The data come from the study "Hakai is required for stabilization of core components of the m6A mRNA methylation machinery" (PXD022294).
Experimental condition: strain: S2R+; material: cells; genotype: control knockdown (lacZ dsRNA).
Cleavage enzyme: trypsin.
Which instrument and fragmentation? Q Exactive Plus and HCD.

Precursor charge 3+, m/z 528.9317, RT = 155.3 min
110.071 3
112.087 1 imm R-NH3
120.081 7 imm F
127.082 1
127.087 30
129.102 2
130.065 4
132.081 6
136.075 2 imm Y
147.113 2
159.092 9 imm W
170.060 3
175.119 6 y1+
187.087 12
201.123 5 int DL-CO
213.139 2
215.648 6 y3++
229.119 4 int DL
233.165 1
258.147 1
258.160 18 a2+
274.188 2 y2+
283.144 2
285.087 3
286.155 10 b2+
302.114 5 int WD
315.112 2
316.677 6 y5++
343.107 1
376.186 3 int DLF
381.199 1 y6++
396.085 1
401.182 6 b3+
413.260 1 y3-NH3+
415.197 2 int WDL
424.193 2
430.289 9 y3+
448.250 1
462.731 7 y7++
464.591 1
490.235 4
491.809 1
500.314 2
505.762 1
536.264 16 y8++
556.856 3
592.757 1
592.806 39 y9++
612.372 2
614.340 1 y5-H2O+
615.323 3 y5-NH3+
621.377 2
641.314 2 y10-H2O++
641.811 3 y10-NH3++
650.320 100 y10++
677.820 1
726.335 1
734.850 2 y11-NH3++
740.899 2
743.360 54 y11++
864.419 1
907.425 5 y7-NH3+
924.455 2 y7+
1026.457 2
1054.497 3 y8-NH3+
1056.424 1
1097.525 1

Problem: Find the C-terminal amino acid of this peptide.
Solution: Arginine (R)

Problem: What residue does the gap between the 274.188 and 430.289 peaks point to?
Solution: With a residue mass of 156.101, arginine (R) matches the gap of 156.101.

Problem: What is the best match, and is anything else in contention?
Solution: {"VWDLFYESDRVR": "99%"}

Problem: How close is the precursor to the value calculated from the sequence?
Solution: The error is 0.0 ppm relative to the theoretical m/z of 528.9317.